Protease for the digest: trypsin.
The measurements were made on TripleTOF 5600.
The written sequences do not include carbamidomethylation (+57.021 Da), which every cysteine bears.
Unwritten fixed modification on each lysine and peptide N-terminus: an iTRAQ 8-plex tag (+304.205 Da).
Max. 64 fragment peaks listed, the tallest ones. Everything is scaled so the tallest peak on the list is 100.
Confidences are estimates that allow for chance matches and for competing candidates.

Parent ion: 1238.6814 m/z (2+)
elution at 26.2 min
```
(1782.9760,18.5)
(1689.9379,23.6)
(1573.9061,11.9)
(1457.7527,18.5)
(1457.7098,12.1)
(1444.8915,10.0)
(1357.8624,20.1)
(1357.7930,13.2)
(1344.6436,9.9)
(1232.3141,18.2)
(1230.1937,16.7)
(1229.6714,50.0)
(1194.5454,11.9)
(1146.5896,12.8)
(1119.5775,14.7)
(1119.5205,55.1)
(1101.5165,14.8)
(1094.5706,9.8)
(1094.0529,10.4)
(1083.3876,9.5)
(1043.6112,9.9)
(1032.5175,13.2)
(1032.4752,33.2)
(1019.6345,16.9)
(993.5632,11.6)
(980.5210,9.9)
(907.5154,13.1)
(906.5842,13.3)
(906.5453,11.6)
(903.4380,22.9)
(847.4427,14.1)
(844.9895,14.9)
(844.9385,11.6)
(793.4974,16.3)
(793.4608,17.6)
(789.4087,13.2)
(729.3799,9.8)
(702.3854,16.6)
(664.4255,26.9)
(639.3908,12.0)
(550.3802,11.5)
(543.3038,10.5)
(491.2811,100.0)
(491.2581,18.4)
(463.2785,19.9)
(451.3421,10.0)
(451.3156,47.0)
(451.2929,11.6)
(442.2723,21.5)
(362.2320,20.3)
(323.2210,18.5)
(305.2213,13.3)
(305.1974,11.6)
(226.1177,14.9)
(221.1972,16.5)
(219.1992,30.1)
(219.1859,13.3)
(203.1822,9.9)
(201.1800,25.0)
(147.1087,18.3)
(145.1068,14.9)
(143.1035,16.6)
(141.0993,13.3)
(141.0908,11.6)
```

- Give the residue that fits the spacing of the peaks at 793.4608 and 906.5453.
  gap=113.0845; residue=leucine or isoleucine (L/I); residue mass=113.0841

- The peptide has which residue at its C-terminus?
  Lysine (K).

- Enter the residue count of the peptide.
  17 amino acid residues.

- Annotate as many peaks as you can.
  [(451.32, "y1 +K"), (550.38, "y2 +V"), (664.43, "y3 +N"), (793.46, "y4 +E"), (906.55, "y5 +L"), (1019.63, "y6 +L"), (1357.86, "y9 +PQL"), (1444.89, "y10 +S"), (1573.91, "y11 +E"), (993.56, "y15++"), (362.23, "b1 +G"), (491.28, "b2 +E"), (702.39, "b4 +PN"), (789.41, "b5 +S"), (903.44, "b6 +N"), (1032.48, "b7 +E"), (1119.52, "b8 +S"), (1344.64, "b10 +PQ"), (1457.71, "b11 +L"), (1101.52, "b8-H2O"), (463.28, "a2"), (1229.67, "p-H2O++"), (226.12, "internal-PQ")]

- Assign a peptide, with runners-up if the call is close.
  GEPNSNESPQLLLENVK
Confidence in the match: near certain

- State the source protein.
  Dipeptidylpeptidase IV N-terminal domain-containing protein (Ahy_A08g038268, A0A445BT13), residues 379 to 395.

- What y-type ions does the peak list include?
  y1, y2, y3, y4, y5, y6, y9, y10, y11 and y15.